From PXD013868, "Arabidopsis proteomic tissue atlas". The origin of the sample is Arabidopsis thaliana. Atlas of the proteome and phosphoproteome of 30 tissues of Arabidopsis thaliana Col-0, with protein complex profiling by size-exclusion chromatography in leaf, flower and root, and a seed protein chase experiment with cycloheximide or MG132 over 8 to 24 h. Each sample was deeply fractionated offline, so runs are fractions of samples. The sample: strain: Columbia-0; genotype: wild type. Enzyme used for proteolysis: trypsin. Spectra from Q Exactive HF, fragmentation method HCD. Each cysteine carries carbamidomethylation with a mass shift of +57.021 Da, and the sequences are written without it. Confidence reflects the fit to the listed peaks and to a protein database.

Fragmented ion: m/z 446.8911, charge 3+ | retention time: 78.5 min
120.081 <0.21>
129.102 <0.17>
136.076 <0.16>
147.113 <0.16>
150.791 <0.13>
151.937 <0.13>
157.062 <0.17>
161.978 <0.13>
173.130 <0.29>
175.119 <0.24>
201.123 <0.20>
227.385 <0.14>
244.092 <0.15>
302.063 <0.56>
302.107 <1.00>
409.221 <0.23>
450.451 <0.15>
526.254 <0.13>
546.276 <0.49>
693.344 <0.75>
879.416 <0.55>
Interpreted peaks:
175.119	y1 +R
546.276	y4 +SHF
693.344	y5 +F
879.416	y6 +W
526.254	y8^2 +AT
201.123	b2 +LS
173.130	a2
120.081	Imm-F
Candidate peptides:
1. LSSATWFSHFR 0.99
Modified residues: none
Molecular formula: C63H87N17O16
Share of listed intensity explained: 47%
Bond coverage: 6 of 10
Observed mass: 1337.651 Da
Stretches of unproven order: L1-S2, A4-T5, S8-F10